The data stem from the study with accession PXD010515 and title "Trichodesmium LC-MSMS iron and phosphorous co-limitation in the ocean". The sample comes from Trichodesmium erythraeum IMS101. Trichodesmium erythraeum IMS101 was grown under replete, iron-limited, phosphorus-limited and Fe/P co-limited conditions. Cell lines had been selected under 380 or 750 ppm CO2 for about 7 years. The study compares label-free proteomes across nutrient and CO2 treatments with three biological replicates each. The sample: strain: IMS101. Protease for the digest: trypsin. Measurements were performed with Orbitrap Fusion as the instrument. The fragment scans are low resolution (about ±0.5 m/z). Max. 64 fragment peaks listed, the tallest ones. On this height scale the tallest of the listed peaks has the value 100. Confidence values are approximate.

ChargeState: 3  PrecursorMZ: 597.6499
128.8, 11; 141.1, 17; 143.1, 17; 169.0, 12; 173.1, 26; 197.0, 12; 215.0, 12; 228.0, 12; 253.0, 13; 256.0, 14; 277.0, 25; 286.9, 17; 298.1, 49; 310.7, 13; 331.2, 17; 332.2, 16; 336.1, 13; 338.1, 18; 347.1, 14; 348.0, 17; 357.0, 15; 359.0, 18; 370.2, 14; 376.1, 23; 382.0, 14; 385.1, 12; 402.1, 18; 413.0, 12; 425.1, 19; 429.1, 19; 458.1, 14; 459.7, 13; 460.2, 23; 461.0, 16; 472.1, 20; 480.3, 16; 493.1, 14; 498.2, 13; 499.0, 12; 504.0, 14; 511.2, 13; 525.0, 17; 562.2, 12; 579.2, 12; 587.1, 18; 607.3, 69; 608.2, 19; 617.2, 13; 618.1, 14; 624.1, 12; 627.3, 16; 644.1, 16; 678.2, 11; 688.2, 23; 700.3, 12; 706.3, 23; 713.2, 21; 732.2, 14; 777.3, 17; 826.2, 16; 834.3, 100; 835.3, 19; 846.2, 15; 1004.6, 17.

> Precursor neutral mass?
1789.928 Da, obtained as 3 × (m/z − 1.00728).

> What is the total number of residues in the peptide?
It contains 18 residues.

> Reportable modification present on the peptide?
Nope.

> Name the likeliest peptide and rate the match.
ISPAEMASGLGAVFELAK
Estimated probability: 99%

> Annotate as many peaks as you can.
173.1 a2, 298.1 b3, 331.2 y3, 460.2 y4, 498.2 b5, 607.3 y5, 608.2 y5 isotope, 700.3 b7, 706.3 y6, 777.3 y7, 834.3 y8, 835.3 y8 isotope, 1004.6 y10